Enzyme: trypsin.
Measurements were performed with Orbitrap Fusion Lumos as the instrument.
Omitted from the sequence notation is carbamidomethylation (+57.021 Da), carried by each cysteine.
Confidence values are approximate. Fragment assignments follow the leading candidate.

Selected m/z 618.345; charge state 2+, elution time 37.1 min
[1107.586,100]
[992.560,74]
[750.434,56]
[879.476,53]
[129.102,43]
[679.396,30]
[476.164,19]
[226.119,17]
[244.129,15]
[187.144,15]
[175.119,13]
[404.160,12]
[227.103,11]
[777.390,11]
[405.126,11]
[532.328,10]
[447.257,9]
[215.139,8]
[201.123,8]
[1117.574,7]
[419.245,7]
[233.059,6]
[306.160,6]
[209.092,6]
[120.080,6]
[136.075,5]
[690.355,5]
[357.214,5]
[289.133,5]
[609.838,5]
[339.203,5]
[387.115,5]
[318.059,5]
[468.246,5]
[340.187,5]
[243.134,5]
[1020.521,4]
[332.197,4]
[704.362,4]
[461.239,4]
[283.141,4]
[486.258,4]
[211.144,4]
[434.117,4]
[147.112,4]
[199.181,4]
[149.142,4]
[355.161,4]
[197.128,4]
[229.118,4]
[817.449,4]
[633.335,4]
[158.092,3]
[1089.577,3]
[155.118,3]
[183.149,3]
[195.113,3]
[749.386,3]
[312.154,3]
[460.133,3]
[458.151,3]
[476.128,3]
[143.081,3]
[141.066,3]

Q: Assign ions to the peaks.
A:
ion	m/z
imm(F)	120.080
y1-17	158.092
y1	175.119
int(DL-28)	201.123
int(LE-28)	215.139
b2-18	226.119
b2-17	227.103
int(DL)	229.118
int(LE)	243.134
b2	244.129
y2-17	289.133
y2	306.160
int(AFL)	332.197
b3-18	339.203
b3-17	340.187
b3	357.214
y3	419.245
int(LEAF)	461.239
b4-18	468.246
b4	486.258
y4	532.328
precursor-17^2	609.838
y5	679.396
b6	704.362
y6	750.434
b7	817.449
y7	879.476
y8	992.560
y9-18	1089.577
y9	1107.586

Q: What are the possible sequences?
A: KDLEAFLIMR, 99%

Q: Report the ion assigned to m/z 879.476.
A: m/z 879.476 is assigned as y7, that is, the last 7 residues (EAFLIMR), charge 1+.

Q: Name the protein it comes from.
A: Uncharacterized conserved protein UCP016719 (Fjoh_4816, A5FAF7), residues 384 to 393.

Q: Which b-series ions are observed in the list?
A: b2, b3, b4, b6 and b7.